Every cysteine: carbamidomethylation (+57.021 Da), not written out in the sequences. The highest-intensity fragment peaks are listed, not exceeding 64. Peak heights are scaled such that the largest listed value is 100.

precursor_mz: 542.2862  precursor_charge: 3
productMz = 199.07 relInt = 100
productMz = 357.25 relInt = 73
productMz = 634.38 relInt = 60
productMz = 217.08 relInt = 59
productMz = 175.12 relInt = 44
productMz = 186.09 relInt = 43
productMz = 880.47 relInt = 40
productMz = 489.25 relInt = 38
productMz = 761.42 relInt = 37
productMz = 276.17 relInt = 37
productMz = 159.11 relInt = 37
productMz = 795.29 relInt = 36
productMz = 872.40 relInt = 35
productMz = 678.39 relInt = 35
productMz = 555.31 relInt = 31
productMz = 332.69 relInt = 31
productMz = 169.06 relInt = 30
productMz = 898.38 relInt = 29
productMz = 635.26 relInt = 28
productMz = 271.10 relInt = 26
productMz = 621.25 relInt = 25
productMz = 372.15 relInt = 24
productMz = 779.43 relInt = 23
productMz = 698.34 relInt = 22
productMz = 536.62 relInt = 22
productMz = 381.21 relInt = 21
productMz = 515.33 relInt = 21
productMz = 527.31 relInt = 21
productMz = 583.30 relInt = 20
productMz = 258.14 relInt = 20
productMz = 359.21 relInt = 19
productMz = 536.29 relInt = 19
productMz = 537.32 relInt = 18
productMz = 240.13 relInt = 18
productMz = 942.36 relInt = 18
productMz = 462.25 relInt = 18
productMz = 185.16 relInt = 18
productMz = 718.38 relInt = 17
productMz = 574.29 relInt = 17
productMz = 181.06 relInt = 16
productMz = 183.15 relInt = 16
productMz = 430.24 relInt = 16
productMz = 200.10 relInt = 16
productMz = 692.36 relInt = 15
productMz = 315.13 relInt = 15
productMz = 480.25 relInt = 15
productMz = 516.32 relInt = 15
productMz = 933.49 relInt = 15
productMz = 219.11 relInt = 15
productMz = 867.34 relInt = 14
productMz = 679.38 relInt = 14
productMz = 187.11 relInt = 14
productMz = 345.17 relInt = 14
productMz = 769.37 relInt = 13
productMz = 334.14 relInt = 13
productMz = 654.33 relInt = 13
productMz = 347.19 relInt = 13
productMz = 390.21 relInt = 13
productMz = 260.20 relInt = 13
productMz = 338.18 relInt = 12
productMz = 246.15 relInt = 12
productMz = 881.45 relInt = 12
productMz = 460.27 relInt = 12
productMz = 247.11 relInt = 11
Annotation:
* 347.19 = y3 +AEK
* 460.27 = y4 +L
* 359.21 = y6^2 +KE
* 933.49 = y8 +SE
* 345.17 = b3 +GMR
* 555.31 = b5 +PI
* 692.36 = b6 +H
* 390.21 = b7^2 +S
* 583.30 = b10^2 +EKE
* 258.14 = y2-H2O
* 574.29 = b10-H2O^2
* 527.31 = a5
* 536.29 = parent-H2O^3
* 536.62 = parent-NH3^3
Suggested sequence: GMRPIHSEKELAEK
ID confidence: 90%
Molecular formula: C69H117N21O22S; Calculated monoisotopic mass: 1623.8403 Da; Intensity explained: 16%; Backbone bonds with an ion: 7 of 13; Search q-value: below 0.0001; Measured neutral mass: 1623.837 Da; Order not shown by the fragments: G1-R3, P4-I5, K9-E10, A12-K14

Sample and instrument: The study's record names Alteromonas macleodii and Ruegeria pomeroyi DSS-3. Recorded for this sample: strain: DSS-3; material: cells; medium: acetate. The proteins underwent trypsin digestion. Instrument for these spectra: Orbitrap Fusion.